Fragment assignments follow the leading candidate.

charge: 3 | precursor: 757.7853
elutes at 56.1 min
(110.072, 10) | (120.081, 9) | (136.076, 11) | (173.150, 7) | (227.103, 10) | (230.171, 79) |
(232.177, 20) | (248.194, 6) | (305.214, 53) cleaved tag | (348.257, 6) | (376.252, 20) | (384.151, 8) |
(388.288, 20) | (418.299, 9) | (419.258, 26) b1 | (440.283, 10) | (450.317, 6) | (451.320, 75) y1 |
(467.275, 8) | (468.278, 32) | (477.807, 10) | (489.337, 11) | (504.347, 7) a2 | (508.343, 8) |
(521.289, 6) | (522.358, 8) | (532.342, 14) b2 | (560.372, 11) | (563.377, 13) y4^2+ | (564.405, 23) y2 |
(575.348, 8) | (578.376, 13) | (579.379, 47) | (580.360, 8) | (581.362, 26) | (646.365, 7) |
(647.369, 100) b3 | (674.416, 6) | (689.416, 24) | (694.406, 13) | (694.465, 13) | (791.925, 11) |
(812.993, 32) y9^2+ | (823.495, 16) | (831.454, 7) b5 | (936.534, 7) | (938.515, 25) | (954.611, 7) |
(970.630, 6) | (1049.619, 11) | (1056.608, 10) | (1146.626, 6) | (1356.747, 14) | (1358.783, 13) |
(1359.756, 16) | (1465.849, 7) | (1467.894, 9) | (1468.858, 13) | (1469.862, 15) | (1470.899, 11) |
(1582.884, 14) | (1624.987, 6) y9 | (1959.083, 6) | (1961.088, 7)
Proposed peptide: (+304.21)-NLDPSISDEK(+304.21)LK(+304.21), near certain, 99%
Chemical formula: C82[13C]21H174N18[15N]6O31
Calculated mass: 2270.3303 Da
Precursor mass error: +1.6 ppm
Intensity explained: 33%
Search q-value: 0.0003
Protein: Polyadenylate-binding protein 2 (PAB2, P42731)
Position in protein: 324-335
Organism: Arabidopsis thaliana
Observed mass: 2270.334 Da
Residues whose order the peaks leave open: P4-S5, I6-D8, E9-K10
Likely interfering peptide: (+304.21)-ALAEPEGETDTVFRK(+304.21)/3 at m/z 757.76, with 489.337 is b2; 560.372 is b3; 689.416 is b4; 954.611 is y5; 1356.747 is y9

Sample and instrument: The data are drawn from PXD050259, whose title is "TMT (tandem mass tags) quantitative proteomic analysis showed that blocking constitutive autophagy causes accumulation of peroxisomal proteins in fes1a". In terms of species, the sample is from Arabidopsis thaliana. Sample details: material: seedlings; medium: MS solid medium. Proteins were subjected to digestion with trypsin. Instrument: Q Exactive HF, HCD.